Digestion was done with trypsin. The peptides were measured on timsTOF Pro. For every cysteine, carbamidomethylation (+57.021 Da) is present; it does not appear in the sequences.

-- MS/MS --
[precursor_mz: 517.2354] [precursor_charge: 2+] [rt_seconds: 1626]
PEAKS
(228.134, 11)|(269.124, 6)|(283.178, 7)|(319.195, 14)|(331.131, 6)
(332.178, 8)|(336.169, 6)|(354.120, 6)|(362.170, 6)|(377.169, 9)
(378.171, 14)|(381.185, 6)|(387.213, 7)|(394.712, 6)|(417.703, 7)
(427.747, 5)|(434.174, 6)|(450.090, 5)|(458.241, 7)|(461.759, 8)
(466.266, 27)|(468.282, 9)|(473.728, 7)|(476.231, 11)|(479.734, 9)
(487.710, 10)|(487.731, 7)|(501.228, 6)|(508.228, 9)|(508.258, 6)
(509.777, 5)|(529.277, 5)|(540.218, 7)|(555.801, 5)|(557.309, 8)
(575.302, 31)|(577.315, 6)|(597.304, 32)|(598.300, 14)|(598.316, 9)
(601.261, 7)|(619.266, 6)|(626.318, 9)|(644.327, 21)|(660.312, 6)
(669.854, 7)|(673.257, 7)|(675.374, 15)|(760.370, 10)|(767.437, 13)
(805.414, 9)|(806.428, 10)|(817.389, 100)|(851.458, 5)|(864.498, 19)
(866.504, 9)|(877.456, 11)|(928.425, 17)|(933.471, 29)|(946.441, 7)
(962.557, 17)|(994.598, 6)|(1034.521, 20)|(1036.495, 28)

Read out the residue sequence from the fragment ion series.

The precursor ion (m/z 517.2354, charge 2+) has a neutral mass of 1032.456 Da.

y ladder from the C-terminus, baseline water + proton = 19.018:
y? 319.195: +300.177 = unidentified residues
y? 466.266: +147.071 = F
y? 597.304: +131.038 = M
y? 760.370: +163.066 = Y
y? 817.389: +57.019 = G
y? 946.441: +129.052 = E
MH+ exceeds the last y ion by 87.02, corresponding to S

Partial sequence: SEGYMF[gap 300.177].

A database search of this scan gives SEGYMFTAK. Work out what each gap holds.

300.177: TAK, 300.180 by calculation
Its calculated mass is 1032.459 Da, and the precursor gives 1032.456.

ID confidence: 99%
Ions assigned: y3 (319.195), y4 (466.266), y8^2 (473.728), p-H2O^2 (508.228), y5 (597.304), y6 (760.370), y7 (817.389), y8-H2O (928.425), y8 (946.441)